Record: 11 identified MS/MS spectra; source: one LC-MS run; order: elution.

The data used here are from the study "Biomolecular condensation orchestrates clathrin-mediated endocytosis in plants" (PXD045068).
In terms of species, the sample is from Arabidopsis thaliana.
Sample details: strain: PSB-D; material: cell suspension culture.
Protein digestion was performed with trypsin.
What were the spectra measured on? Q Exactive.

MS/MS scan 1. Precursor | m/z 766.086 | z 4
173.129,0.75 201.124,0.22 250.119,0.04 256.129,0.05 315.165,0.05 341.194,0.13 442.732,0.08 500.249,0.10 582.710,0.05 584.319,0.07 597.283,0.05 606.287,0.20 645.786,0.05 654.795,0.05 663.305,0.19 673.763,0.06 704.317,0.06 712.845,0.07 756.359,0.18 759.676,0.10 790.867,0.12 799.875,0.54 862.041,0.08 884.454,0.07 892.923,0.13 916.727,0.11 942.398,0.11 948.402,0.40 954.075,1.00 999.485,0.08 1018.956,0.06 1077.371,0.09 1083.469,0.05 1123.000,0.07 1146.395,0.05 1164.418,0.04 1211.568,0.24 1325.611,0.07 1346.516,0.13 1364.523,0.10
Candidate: TVNYDSHDETDSVSSVNPDN(+0.98)GKDKDHGK (prob. 99%)
Mods: deamidation on N20
Cleavages seen: 15 of 27
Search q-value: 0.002
Stretches of unproven order: T1-V2, D5-H7, D8-D11, P18-D19, G21-D23, K24-D25, H26-K28
Matched peaks: a2 (173.13); b2 (201.12); b3 (315.17); y3 (341.19); y8²⁺ (442.73); y9²⁺ (500.25); y5 (584.32); y11-H2O²⁺ (597.28); y11²⁺ (606.29); y12-NH3²⁺ (654.80); y12²⁺ (663.31); b12-H2O²⁺ (673.76); y13²⁺ (712.85); y14²⁺ (756.36); y15-H2O²⁺ (790.87); y15²⁺ (799.88); y24³⁺ (862.04); y8 (884.45); y17²⁺ (892.92); y9 (999.49); y21²⁺ (1123.00); y11 (1211.57); y12 (1325.61); b12-H2O (1346.52); b12 (1364.52)

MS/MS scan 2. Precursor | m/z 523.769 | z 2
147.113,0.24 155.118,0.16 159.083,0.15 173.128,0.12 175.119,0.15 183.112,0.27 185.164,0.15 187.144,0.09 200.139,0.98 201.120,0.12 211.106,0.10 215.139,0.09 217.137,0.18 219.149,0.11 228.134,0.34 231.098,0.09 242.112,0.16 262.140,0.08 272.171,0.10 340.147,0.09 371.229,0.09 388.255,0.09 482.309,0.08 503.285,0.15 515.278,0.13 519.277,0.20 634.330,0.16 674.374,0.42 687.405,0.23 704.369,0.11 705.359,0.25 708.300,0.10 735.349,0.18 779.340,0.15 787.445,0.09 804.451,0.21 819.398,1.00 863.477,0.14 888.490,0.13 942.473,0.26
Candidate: NLNAMN(+0.98)QLK (prob. 98%)
Mods: deamidation on N6
Cleavages seen: 6 of 8
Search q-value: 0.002
Stretches of unproven order: N1-L2, Q7-L8
Matched peaks: y1 (147.11); a2 (200.14); b2-NH3 (211.11); b2 (228.13); y3-NH3 (371.23); y3 (388.26); y4 (503.29); y5 (634.33); y6 (705.36); y7 (819.40)

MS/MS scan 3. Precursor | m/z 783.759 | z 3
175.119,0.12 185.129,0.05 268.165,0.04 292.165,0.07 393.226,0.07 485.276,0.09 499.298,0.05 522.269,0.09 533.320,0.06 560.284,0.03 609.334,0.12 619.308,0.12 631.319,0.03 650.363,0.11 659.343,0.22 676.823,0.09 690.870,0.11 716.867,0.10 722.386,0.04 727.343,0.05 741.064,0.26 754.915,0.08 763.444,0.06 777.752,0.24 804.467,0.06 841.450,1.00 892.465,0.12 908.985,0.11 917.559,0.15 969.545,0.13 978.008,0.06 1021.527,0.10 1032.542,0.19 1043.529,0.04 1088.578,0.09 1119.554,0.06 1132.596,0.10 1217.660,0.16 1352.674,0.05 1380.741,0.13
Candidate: KGPLHGTLIN(+0.98)GQYKPLNNLDR (prob. 90%)
Mods: deamidation on N10
Cleavages seen: 10 of 20
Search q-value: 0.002
Stretches of unproven order: G2-H5, G6-L8, G11-Q12, P15-L16, N17-D20
Matched peaks: y1 (175.12); int GPL (268.17); int YK (292.17); y8²⁺ (485.28); b5 (533.32); b12²⁺ (609.33); y5 (631.32); y11²⁺ (659.34); b13²⁺ (690.87); y12²⁺ (716.87); y20³⁺ (741.06); b14²⁺ (754.92); precursor-H2O³⁺ (777.75); b8 (804.47); y7 (841.45); y16²⁺ (908.99); b9 (917.56); y8 (969.55); y9 (1132.60); b12 (1217.66); b13 (1380.74)

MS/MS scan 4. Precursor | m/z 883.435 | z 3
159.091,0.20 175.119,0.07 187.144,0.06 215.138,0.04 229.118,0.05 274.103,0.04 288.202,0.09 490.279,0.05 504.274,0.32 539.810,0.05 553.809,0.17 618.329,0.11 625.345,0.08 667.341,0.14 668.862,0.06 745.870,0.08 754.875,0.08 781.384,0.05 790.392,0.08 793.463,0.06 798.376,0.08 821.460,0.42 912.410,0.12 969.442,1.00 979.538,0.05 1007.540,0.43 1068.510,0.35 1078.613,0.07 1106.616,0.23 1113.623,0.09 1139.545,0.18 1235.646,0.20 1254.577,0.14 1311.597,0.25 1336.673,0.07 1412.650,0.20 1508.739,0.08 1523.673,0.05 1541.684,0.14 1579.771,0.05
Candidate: AQTRPAPVWVETGDAVGNMYSELR with an M+1 precursor (prob. 99%)
Mods: none
Cleavages seen: 16 of 23
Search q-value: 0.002
Stretches of unproven order: A1-A6, P7-V8, S21-E22
Matched peaks: imm W (159.09); y1 (175.12); int VE (229.12); int TGD (274.10); y2 (288.20); y4 (504.27); b10²⁺ (553.81); b11²⁺ (618.33); b6 (625.35); y5 (667.34); b12²⁺ (668.86); b14-H2O²⁺ (745.87); b14²⁺ (754.88); b15-H2O²⁺ (781.38); b15²⁺ (790.39); a8 (793.46); y6 (798.38); b8 (821.46); y7 (912.41); y8 (969.44); a9 (979.54); b9 (1007.54); y9 (1068.51); a10 (1078.61); b10 (1106.62); y10 (1139.55); b11 (1235.65); y11 (1254.58); y12 (1311.60); y13 (1412.65); b14 (1508.74); y14-H2O (1523.67); y14 (1541.68); b15 (1579.77)

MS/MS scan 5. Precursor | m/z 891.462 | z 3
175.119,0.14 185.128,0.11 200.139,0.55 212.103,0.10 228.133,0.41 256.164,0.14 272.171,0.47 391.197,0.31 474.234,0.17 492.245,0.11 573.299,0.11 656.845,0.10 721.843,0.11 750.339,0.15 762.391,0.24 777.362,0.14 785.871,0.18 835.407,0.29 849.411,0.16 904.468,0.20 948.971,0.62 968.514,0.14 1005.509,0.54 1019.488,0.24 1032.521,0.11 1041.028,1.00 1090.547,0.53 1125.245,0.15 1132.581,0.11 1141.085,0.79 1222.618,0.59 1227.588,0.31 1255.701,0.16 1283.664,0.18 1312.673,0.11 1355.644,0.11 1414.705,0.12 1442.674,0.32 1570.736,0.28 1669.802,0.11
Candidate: NLYTVAINLVQSQHADAAATANVMR with an M+1 precursor (prob. 99%)
Mods: none
Cleavages seen: 15 of 24
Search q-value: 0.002
Stretches of unproven order: N1-L2, N8-L9, H14-A15, A19-M24
Matched peaks: y1 (175.12); int AI (185.13); a2 (200.14); b2 (228.13); b3 (391.20); b4-H2O (474.23); b4 (492.25); b5-H2O (573.30); y14²⁺ (721.84); y7 (762.39); y15-NH3²⁺ (777.36); y15²⁺ (785.87); y16²⁺ (835.41); y9 (904.47); y18²⁺ (948.97); y19²⁺ (1005.51); y10 (1019.49); b20-H2O²⁺ (1032.52); y20²⁺ (1041.03); y22-NH3²⁺ (1132.58); y22²⁺ (1141.09); y23²⁺ (1222.62); y12 (1227.59); y13 (1355.64); y14 (1442.67); y15 (1570.74); y16 (1669.80)

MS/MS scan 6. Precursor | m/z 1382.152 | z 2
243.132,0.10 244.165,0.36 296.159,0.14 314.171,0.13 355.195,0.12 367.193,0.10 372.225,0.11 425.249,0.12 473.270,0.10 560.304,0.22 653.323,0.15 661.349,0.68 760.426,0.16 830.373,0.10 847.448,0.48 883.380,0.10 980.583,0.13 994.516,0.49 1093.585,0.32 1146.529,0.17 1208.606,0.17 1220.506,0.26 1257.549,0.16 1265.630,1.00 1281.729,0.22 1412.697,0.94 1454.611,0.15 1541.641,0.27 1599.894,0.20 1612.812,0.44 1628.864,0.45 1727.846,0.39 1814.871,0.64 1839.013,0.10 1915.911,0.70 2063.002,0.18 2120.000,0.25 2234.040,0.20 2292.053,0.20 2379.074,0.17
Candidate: ELAASGN(+0.98)GFTSDSLFGDVFSVTSTQPK (prob. 90%)
Mods: deamidation on N7
Cleavages seen: 22 of 26
Stretches of unproven order: E1-L2, G6-N7, S13-L14, P26-K27
Matched peaks: b2 (243.13); y2 (244.17); b3-H2O (296.16); b3 (314.17); y3-NH3 (355.20); b4-H2O (367.19); y3 (372.23); y4 (473.27); y5 (560.30); y6 (661.35); y7 (760.43); b9-H2O (830.37); y8 (847.45); y9 (994.52); y10 (1093.59); y22²⁺ (1146.53); y11 (1208.61); b13-H2O (1220.51); y12 (1265.63); y13 (1412.70); y15 (1612.81); y16 (1727.85); y17 (1814.87); y18 (1915.91); y19 (2063.00); y20 (2120.00); y22 (2292.05); y23 (2379.07)

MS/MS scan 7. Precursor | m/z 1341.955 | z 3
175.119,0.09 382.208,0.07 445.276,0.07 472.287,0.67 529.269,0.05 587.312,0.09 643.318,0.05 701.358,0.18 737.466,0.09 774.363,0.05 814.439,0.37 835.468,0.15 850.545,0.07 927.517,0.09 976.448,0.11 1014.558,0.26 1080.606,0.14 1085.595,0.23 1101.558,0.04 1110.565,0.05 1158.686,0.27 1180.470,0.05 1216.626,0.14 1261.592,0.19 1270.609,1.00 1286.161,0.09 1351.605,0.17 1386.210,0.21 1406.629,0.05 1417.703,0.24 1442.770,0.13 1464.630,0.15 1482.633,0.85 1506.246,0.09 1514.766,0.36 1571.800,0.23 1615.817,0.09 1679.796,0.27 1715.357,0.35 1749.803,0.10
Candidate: SSKPESASGSSTSSAMPGLNFNAFDFSNMASILNDPSIR with an M+2 precursor (prob. 90%)
Mods: none
Cleavages seen: 16 of 38
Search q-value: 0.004
Stretches of unproven order: S1-E5, S6-S8, G9-A15, P17-L19, N20-F24, D25-F26, S27-N28, P36-I38
Matched peaks: y1 (175.12); b4-H2O (382.21); y4 (472.29); b5 (529.27); y5 (587.31); int PGLNFN (643.32); y6 (701.36); b8 (774.36); y7 (814.44); y8 (927.52); y9 (1014.56); y10 (1085.60); y11 (1216.63); y23-H2O²⁺ (1261.59); y23²⁺ (1270.61); b15 (1351.61); y13 (1417.70); b16-H2O (1464.63); b16 (1482.63); y15 (1679.80); b19 (1749.80)

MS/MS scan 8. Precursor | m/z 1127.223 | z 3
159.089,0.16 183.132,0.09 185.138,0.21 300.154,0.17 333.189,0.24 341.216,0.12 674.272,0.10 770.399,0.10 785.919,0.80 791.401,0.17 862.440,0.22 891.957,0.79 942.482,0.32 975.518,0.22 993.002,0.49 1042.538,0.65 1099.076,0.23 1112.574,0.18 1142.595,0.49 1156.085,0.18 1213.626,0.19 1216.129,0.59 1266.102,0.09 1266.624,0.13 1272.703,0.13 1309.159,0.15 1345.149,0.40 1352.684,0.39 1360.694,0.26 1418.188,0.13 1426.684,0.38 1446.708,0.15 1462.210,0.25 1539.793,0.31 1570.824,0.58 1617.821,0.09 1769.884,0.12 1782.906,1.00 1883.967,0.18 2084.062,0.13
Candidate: IADADGMSWFSIVTTPDPIFTHLAGNTSVWK with an M+2 precursor (prob. 99%)
Mods: none
Cleavages seen: 20 of 30
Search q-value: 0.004
Stretches of unproven order: I1-D3, A4-D5, P16-D17, P18-I19, G25-V29, W30-K31
Matched peaks: imm W (159.09); b3 (300.15); y2 (333.19); b7 (674.27); y14²⁺ (785.92); y7 (791.40); y8 (862.44); y16²⁺ (891.96); y17²⁺ (942.48); y9 (975.52); y18²⁺ (993.00); y19²⁺ (1042.54); y20²⁺ (1099.08); y10 (1112.57); y21²⁺ (1142.60); y11 (1213.63); y22²⁺ (1216.13); y23²⁺ (1309.16); y24²⁺ (1352.68); y12 (1360.69); y25²⁺ (1418.19); y26²⁺ (1446.71); y14 (1570.82); y16 (1782.91); y17 (1883.97); y19 (2084.06)

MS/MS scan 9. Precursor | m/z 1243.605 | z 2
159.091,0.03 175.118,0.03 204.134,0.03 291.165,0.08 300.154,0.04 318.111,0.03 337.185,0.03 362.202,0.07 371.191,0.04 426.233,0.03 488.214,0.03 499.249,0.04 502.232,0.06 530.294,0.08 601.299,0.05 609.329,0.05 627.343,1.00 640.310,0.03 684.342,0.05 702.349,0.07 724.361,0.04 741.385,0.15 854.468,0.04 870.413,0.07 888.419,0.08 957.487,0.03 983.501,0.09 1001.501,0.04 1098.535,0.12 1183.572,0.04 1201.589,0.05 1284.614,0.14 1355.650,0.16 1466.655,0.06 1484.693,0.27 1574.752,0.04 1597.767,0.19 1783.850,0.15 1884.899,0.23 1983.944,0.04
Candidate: LADAMVTWIEAWDELNPPAASGK with an M+1 precursor (prob. 99%)
Mods: none
Cleavages seen: 18 of 22
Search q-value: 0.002
Source protein: UDP-arabinopyranose mutase 2 (RGP2, Q9LFW1)
Stretches of unproven order: L1-D3, P18-A19, G22-K23
Matched peaks: imm W (159.09); y2 (204.13); y3 (291.17); b3 (300.15); int DAM (318.11); int PPAA (337.19); y4 (362.20); b4 (371.19); b5 (502.23); y6 (530.29); b6 (601.30); y7-H2O (609.33); y7 (627.34); b7-H2O (684.34); b7 (702.35); y8-NH3 (724.36); y8 (741.39); y9 (854.47); b8-H2O (870.41); b8 (888.42); y10 (983.50); b9 (1001.50); y11 (1098.54); b11-H2O (1183.57); b11 (1201.59); y12 (1284.61); y13 (1355.65); y14 (1484.69); y15 (1597.77); y16 (1783.85); y17 (1884.90)

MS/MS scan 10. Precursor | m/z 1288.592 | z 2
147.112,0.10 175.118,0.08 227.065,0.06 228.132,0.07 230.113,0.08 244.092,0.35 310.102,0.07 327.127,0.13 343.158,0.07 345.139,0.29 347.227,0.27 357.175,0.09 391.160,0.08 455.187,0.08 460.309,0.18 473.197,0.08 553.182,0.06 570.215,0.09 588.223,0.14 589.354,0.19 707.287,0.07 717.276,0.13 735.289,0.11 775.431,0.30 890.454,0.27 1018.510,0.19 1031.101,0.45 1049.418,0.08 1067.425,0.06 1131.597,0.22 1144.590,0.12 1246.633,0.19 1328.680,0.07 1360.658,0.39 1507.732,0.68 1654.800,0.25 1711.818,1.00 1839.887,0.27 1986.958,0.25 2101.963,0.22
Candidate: DQTQDFQGFFNDLQDWELSLK with an M+2 precursor (prob. 99%)
Mods: none
Cleavages seen: 18 of 20
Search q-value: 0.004
Stretches of unproven order: D1-Q2, S19-L20
Matched peaks: y1 (147.11); b2-NH3 (227.07); int QT (230.11); b2 (244.09); b3-H2O (327.13); int NDL (343.16); b3 (345.14); y3 (347.23); int DLQ (357.18); int QDF (391.16); b4-H2O (455.19); y4 (460.31); b4 (473.20); b5-H2O (570.22); b5 (588.22); y5 (589.35); b6-H2O (717.28); b6 (735.29); y6 (775.43); y7 (890.45); y8 (1018.51); b9-H2O (1049.42); b9 (1067.43); y9 (1131.60); y10 (1246.63); y11 (1360.66); y12 (1507.73); y13 (1654.80); y14 (1711.82); y15 (1839.89); y16 (1986.96); y17 (2101.96)

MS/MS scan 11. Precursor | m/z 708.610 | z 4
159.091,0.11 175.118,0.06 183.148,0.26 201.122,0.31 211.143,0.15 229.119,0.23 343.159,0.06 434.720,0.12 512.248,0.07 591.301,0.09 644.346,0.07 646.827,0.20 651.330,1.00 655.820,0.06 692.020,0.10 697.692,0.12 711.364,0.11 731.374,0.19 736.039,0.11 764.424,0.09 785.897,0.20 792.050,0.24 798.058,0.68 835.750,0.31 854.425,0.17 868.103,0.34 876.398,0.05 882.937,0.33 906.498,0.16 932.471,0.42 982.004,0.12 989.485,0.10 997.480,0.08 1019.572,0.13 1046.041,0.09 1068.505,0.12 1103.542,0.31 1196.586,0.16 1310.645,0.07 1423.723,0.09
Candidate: VEPLWDQVVGHFLELAEHSNQNLR with an M+1 precursor (prob. 99%)
Mods: none
Cleavages seen: 18 of 23
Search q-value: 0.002
Stretches of unproven order: V1-E2, Q7-V8, N20-L23
Matched peaks: imm W (159.09); y1 (175.12); int PL-CO (183.15); a2 (201.12); int PL (211.14); b2 (229.12); int DQV (343.16); y7²⁺ (434.72); int PLWD (512.25); y10²⁺ (591.30); y5 (644.35); y22⁴⁺ (651.33); y11²⁺ (655.82); y18³⁺ (697.69); y6 (731.37); y19³⁺ (736.04); y13²⁺ (785.90); y20³⁺ (798.06); y21³⁺ (835.75); y14²⁺ (854.43); y22³⁺ (868.10); y15²⁺ (882.94); y16²⁺ (932.47); b17²⁺ (982.00); y8 (997.48); y18²⁺ (1046.04); y9 (1068.51); y19²⁺ (1103.54); y20²⁺ (1196.59); y11 (1310.65); y12 (1423.72)